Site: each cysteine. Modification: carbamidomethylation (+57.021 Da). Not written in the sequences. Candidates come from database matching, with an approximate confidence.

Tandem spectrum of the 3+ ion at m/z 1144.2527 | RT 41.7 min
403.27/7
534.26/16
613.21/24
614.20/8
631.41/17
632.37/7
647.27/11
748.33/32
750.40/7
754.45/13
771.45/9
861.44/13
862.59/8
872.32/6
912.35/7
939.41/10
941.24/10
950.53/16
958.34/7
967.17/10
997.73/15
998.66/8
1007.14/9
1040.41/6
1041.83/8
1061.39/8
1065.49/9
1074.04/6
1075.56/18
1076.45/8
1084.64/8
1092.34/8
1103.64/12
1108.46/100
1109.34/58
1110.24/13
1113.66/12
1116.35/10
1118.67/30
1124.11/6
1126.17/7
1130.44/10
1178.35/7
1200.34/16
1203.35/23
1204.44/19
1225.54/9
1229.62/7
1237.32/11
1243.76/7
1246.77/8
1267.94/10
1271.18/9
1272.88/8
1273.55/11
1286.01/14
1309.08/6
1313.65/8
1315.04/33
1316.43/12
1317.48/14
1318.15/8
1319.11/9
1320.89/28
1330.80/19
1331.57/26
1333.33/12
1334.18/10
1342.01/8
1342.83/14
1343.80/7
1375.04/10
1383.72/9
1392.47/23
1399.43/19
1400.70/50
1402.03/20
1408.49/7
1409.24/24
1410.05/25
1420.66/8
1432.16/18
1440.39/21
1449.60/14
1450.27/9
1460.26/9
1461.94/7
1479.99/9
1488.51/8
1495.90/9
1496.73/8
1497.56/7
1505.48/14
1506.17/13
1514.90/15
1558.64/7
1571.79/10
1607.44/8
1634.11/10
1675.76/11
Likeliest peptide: TENTLLVDAGDATQGGTLAALSQGADVITLMNAAK
How sure: 90%
Modified residues: none
Calculated mass: 3429.7297 Da
Error: +1.9 ppm
Share of listed intensity explained: 30%
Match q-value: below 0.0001
Precursor neutral mass: 3429.736 Da
Interpreted peaks: 403.27: y4+, 534.26: y5+, 647.27: y6+, 748.33: y7+, 771.45: b7+, 861.44: y8+, 862.59: y8+ isotope, 939.41: b9-H2O+, 950.53: b20++, 1007.14: b21++, 1065.49: y22++, 1075.56: y10+, 1076.45: y10+ isotope, 1116.35: y23++, 1273.55: y27++ or a13+, 1286.01: b27++, 1313.65: y13-H2O+, 1330.80: y28++, 1331.57: y13+, 1342.01: b28++, 1383.72: b29-H2O++, 1392.47: b29++, 1400.70: y14-H2O+, 1440.39: b30-H2O++, 1449.60: b30++, 1514.90: b31++, 1571.79: b32++, 1607.44: b33++

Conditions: The sample material stems from Eubacterium limosum. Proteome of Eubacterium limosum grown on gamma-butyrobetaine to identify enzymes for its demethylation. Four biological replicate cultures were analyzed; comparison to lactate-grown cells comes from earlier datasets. Experimental condition: strain: ATCC 8486; genome: CP019962.1; material: cells; treatment: gamma-butyrobetaine as growth substrate; dose: 50 mM; medium: defined anaerobic low salt medium. Protein digestion was performed with trypsin. The experiment used Orbitrap Fusion as its mass spectrometer. MS2 resolution: low (0.5 m/z tolerance).